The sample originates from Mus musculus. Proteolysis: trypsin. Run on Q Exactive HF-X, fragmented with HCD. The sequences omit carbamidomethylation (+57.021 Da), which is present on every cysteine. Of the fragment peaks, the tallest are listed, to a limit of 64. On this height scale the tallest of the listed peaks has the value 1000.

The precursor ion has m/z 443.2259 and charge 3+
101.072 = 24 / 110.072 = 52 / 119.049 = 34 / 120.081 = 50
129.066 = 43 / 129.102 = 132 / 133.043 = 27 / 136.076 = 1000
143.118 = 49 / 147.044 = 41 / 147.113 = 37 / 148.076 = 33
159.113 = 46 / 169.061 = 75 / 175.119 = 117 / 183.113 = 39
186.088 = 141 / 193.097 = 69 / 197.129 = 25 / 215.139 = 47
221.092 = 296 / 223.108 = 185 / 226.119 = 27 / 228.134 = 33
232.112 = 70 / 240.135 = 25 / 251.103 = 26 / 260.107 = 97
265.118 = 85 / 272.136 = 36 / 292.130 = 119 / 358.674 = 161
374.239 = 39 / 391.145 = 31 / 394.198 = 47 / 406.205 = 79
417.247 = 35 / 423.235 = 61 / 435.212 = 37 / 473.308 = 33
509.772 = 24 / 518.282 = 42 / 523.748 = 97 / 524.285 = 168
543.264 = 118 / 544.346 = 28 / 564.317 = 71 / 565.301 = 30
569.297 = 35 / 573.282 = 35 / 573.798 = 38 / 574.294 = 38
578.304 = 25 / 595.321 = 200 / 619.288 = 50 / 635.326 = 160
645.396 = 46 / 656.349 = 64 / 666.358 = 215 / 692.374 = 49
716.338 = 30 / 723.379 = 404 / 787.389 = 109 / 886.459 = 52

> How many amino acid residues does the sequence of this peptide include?
A total of 10 residues.

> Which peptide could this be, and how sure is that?
YETNKQFLER
Estimated confidence: 0.99

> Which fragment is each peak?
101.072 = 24 imm Q / 110.072 = 52 none / 119.049 = 34 none / 120.081 = 50 imm F
129.066 = 43 none / 129.102 = 132 none / 133.043 = 27 none / 136.076 = 1000 imm Y
143.118 = 49 none / 147.044 = 41 none / 147.113 = 37 none / 148.076 = 33 none
159.113 = 46 none / 169.061 = 75 none / 175.119 = 117 y1 / 183.113 = 39 none
186.088 = 141 none / 193.097 = 69 none / 197.129 = 25 none / 215.139 = 47 none
221.092 = 296 none / 223.108 = 185 none / 226.119 = 27 none / 228.134 = 33 none
232.112 = 70 none / 240.135 = 25 none / 251.103 = 26 none / 260.107 = 97 none
265.118 = 85 a2 / 272.136 = 36 none / 292.130 = 119 none / 358.674 = 161 none
374.239 = 39 none / 391.145 = 31 none / 394.198 = 47 none / 406.205 = 79 none
417.247 = 35 y3 / 423.235 = 61 none / 435.212 = 37 none / 473.308 = 33 none
509.772 = 24 y8-NH3(2+) / 518.282 = 42 y8(2+) / 523.748 = 97 none / 524.285 = 168 none
543.264 = 118 none / 544.346 = 28 none / 564.317 = 71 y4 / 565.301 = 30 none
569.297 = 35 none / 573.282 = 35 none / 573.798 = 38 y9-H2O(2+) / 574.294 = 38 y9-NH3(2+)
578.304 = 25 none / 595.321 = 200 none / 619.288 = 50 none / 635.326 = 160 none
645.396 = 46 none / 656.349 = 64 none / 666.358 = 215 none / 692.374 = 49 y5
716.338 = 30 none / 723.379 = 404 none / 787.389 = 109 none / 886.459 = 52 none
Likely co-fragmented peptide: GQVCVMIHSGSR (3+, m/z 444.22): b2 186.088, y4 406.205, y5 543.264, y6 656.349, y7 787.389, y8 886.459